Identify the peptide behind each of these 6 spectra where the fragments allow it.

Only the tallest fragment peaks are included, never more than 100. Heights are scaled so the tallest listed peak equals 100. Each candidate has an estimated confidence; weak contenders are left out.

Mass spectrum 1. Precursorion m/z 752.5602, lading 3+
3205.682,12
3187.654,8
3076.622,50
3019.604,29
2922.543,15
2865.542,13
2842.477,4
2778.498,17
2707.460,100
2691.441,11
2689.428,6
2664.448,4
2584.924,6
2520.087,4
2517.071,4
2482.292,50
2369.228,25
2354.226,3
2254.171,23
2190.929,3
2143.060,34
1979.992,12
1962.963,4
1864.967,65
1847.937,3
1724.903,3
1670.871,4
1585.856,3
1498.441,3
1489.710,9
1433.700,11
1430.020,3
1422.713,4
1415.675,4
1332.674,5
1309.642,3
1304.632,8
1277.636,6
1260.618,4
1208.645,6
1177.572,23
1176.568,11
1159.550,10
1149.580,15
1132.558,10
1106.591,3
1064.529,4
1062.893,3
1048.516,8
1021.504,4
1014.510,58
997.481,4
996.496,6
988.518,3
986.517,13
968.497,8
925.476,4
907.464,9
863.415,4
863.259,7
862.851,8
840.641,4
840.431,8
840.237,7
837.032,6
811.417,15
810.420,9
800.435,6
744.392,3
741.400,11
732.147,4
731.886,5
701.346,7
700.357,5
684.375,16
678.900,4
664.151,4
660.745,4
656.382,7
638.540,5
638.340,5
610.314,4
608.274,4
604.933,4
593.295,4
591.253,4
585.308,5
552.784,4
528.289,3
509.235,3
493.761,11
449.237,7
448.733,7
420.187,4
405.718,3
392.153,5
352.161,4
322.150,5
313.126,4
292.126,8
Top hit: not identified

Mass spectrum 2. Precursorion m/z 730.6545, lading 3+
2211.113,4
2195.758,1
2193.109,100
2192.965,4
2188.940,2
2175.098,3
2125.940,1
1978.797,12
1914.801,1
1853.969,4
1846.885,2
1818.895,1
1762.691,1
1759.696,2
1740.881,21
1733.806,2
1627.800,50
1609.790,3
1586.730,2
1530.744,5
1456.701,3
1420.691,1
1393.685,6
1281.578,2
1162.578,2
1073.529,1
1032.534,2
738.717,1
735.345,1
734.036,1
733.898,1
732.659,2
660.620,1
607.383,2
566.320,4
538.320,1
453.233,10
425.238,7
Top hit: no peptide assigned

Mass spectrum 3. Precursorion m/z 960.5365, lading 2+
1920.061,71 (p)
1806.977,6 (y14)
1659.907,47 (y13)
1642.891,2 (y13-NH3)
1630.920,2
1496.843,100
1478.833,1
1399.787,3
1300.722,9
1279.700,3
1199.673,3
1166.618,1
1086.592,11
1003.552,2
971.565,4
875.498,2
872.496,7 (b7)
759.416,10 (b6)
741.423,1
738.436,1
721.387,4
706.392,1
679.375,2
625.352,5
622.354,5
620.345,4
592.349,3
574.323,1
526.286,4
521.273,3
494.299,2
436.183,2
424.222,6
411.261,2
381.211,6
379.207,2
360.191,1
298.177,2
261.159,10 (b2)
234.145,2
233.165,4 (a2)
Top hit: LFDIRNLKEELQVFR
Estimated confidence: more likely than not

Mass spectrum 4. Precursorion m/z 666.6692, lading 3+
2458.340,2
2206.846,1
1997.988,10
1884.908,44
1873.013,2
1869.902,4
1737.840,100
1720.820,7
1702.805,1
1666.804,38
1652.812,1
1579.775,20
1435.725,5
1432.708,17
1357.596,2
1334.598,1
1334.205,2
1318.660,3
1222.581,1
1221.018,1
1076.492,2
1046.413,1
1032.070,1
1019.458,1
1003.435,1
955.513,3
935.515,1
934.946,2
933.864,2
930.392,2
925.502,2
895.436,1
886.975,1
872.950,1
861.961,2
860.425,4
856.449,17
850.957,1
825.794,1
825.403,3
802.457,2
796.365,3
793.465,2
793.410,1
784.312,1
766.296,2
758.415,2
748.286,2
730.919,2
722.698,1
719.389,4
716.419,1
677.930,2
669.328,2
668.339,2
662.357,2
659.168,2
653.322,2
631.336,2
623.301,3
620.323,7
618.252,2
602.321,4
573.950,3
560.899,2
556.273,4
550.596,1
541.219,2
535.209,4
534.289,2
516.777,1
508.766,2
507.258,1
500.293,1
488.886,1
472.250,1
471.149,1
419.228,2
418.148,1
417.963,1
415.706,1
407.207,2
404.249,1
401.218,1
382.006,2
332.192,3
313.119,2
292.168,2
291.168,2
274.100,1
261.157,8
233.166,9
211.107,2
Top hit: none found

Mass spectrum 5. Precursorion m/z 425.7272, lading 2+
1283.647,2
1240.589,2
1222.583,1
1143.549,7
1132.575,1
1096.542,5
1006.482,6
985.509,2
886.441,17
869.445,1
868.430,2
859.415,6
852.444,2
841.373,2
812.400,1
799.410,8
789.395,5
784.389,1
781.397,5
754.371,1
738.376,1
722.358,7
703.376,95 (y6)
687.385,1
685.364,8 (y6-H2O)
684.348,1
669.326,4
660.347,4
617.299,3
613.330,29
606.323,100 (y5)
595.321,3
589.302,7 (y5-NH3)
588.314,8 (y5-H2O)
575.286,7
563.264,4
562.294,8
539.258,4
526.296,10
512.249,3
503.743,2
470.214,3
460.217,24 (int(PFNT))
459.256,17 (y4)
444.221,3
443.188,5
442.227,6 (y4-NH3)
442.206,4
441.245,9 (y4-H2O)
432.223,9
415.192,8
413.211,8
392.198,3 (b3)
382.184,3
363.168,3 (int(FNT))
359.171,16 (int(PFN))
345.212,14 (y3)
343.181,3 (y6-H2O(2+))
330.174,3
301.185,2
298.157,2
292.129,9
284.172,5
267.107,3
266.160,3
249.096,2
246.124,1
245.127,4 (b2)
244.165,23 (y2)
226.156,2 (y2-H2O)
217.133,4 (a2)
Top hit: FPFNTPK
Estimated confidence: highly likely
Monoisotopic mass: 849.4385 Da; Precursor mass error: +1.6 ppm; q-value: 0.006; Species: Mus musculus

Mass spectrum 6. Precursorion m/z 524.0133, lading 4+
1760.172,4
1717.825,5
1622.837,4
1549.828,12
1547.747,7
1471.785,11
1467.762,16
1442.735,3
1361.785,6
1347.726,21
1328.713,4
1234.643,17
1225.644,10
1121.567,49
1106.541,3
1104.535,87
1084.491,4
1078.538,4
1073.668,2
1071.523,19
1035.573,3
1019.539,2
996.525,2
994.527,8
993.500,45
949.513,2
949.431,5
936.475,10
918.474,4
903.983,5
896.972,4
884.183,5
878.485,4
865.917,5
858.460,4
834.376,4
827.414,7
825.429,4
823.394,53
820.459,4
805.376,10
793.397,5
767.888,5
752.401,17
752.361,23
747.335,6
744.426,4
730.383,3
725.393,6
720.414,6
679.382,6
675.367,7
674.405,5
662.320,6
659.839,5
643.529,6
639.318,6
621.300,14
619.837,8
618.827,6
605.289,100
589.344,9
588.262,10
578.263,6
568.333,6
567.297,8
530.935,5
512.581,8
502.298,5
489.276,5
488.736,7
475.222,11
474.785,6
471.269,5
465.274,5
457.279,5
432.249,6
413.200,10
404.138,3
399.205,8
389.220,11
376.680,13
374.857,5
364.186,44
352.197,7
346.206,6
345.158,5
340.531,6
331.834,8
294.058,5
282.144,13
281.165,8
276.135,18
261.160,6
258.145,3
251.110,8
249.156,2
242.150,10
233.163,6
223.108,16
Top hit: unknown

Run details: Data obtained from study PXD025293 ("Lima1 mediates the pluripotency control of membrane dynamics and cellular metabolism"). Sample organism: Mus musculus. Proteins were cut into peptides with trypsin. Recorded on timsTOF Pro. Fragment m/z values are singly charged equivalents where a charge could be assigned, and as recorded otherwise.